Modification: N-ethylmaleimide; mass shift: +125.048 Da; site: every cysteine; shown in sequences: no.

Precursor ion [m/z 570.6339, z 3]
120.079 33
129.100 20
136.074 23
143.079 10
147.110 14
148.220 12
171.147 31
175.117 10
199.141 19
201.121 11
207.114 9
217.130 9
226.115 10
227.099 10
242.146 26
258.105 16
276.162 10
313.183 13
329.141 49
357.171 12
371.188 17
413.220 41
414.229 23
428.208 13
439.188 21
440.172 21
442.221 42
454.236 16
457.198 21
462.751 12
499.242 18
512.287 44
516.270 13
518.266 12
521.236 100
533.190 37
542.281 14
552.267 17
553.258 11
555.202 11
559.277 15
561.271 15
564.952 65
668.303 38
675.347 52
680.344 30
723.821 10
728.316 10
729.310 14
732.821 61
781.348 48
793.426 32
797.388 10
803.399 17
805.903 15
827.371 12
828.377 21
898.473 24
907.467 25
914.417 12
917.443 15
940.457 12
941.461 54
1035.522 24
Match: VCRPVLNQYVHTR
Estimated confidence: 0.99
Runners-up: none
Modifications: only the fixed ones
Elemental formula: C75H120N24O20S
Precursor mass error: -1.9 ppm
Explained intensity: 30%
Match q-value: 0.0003
Precursor neutral mass: 1708.880 Da
Stretches of unproven order: C2-V5
Labelled peaks:
564.952 p-NH3^3+
675.347 y5
512.287 y4
413.220 y3
793.426 b6
680.344 b5
907.467 b7
1035.522 b8
136.074 Y immonium
803.399 y6
454.236 b7^2+
917.443 y7
805.903 y12^2+
518.266 b8^2+
797.388 y12-NH3^2+
276.162 y2
175.117 y1
207.114 y3^2+

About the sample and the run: Organisms in this study: Yarrowia lipolytica and Rhodotorula toruloides. Sample details: strain: IFO0880; material: cells; method: label-free data-dependent acquisition, Orbitrap Fusion Lumos. Digestion protease: trypsin. Fragmentation method: HCD.